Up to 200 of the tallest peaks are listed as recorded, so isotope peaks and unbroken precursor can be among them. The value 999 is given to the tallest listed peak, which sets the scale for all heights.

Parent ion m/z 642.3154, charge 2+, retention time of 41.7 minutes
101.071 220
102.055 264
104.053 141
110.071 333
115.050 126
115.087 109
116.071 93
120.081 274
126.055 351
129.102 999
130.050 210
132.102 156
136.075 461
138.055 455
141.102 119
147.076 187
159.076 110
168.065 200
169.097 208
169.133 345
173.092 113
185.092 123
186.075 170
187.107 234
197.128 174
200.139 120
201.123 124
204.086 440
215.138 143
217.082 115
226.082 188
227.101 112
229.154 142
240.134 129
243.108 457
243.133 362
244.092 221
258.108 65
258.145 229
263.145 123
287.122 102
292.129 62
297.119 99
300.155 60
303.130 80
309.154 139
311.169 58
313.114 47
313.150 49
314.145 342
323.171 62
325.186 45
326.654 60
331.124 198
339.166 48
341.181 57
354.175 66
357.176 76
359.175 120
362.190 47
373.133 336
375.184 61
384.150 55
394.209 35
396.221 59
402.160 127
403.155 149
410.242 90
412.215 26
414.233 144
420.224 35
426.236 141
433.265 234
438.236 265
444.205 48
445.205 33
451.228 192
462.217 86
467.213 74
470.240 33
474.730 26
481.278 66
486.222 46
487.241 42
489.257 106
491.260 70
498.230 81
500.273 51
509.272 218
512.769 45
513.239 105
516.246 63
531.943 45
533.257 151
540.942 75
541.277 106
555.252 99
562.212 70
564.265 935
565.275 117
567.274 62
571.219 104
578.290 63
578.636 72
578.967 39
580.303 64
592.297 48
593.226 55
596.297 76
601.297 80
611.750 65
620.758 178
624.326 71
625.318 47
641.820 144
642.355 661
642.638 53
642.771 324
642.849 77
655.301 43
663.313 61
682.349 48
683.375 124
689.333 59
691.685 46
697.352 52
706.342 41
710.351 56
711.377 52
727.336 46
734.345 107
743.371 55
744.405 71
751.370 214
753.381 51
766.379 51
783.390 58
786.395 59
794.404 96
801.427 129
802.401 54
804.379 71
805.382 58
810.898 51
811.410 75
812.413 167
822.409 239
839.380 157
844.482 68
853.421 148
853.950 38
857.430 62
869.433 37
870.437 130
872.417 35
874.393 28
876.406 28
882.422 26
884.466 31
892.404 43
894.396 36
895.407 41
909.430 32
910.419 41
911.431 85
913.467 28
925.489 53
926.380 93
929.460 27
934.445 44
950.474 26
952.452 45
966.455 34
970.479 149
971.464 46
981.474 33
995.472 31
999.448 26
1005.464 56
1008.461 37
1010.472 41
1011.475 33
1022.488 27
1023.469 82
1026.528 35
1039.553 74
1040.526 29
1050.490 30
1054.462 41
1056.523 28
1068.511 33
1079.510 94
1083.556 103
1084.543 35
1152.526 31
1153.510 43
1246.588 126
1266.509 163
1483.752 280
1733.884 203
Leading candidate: NQAPSGPVASGGEL - very strong
PTMs: none | Organism: Mus musculus | Observed mass: 1282.616 Da
Fragment annotation: 132.102 = y1, 375.184 = y4, 462.217 = y5, 533.257 = y6, 786.395 = y9, 970.479 = y11, 243.108 = b2, 314.145 = b3, 498.230 = b5, 555.252 = b6, 751.370 = b8, 822.409 = b9, 909.430 = b10, 966.455 = b11, 1152.526 = b13, 243.133 = y2-H2O, 300.155 = y3-H2O, 357.176 = y4-H2O, 444.205 = y5-H2O, 226.082 = b2-NH3, 297.119 = b3-NH3, 734.345 = b8-NH3, 892.404 = b10-NH3, 1005.464 = b12-H2O, 101.071 = Imm-Q, 102.055 = Imm-E

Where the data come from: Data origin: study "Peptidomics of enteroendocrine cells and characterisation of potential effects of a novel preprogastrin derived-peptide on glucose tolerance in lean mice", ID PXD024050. The analysed material came from Mus musculus. Digestion: none; peptides measured without protease treatment. Tandem mass spectra were obtained on Q Exactive.